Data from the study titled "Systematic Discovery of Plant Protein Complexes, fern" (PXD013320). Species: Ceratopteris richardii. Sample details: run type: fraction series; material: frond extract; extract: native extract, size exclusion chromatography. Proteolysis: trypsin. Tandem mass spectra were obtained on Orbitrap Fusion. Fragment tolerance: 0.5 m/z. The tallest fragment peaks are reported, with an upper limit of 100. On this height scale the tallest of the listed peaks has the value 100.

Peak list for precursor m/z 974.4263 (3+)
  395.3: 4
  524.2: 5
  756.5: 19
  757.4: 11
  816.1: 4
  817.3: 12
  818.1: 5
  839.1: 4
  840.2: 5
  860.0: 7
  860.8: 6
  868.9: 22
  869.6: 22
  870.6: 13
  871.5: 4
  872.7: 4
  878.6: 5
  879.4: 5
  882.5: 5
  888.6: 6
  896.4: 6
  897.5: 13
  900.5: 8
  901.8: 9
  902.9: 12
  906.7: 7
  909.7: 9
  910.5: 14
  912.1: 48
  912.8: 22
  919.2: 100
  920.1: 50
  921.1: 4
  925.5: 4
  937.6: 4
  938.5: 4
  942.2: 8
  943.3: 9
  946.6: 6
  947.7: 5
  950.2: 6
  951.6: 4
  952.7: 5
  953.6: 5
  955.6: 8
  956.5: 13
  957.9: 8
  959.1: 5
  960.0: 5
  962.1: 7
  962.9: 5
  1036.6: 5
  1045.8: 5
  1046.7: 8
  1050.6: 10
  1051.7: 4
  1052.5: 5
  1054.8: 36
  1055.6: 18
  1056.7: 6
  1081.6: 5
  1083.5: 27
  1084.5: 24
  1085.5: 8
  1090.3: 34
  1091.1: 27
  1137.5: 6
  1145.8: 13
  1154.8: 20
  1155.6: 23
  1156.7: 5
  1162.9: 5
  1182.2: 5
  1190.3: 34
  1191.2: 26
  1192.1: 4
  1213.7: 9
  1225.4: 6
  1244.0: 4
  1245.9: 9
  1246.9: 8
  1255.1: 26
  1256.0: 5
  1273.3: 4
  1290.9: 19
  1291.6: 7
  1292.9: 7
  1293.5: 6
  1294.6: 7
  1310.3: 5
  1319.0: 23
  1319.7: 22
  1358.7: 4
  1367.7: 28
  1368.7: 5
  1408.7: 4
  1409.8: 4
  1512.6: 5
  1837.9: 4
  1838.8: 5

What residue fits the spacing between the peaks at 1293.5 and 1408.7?
It works out to 115.2, which fits aspartate (D) (residue mass 115.0).

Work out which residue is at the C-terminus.
R = arginine.

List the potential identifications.
WPGAEAEAGVDPLDAFCKTNPETDECR [near certain]

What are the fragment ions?
y21++ 1155.6, y24++ 1290.9, y25++ 1319.7, y26+++ 912.8, b11 1083.5, b13 1293.5, b14 1408.7, b11 iso1 1084.5, b14 iso1 1409.8

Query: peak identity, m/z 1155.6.
m/z 1155.6: y21++, the last 21 residues (EAGVDPLDAFCKTNPETDECR), charge 2+.

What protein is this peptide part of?
Glyceraldehyde-3-phosphate dehydrogenase (KP509_32G068400, A0A8T2QUK8), residues 405 to 431.

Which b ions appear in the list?
b11, b13 and b14.